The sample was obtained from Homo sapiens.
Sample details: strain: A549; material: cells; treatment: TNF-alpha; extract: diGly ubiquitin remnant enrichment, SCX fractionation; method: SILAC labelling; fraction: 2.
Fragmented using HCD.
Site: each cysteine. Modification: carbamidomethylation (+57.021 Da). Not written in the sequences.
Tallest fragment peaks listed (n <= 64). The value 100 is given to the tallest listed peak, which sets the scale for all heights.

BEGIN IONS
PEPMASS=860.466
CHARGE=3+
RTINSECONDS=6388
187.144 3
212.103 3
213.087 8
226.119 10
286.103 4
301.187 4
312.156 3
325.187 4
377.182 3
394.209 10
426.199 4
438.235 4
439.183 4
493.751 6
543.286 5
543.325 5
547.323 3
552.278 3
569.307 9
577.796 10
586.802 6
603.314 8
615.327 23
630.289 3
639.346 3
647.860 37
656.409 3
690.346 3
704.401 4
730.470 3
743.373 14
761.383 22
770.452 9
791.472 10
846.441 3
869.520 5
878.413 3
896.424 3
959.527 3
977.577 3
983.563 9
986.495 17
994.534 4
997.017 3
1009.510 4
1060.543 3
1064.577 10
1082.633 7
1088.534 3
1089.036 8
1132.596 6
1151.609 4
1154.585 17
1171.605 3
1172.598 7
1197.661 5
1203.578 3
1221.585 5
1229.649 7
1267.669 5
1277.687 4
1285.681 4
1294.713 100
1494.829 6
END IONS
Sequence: TPSFGISAPQVSIPDVN[Deamidated]VNLKGPKI, 40%; or TPSFGISAPQVSIPDVNVN[Deamidated]LKGPKI, 40%
Localization is not certain.
Observed mass: 2578.376 Da
Fragment matches (first sequence): y12 2+ at 647.860, y13 2+ at 704.401, y14 at 1494.829, b6 at 603.314, b7 at 690.346, b8 at 761.383, b10 at 986.495, b12 at 1172.598, b13 at 1285.681, y12-NH3 at 1277.687, b8-H2O at 743.373, b12-H2O at 1154.585, b13-H2O at 1267.669, b23-H2O 2+ at 1151.609, int(PD) at 213.087, int(PQ) at 226.119, int(PDV) at 312.156, int(PQV) at 325.187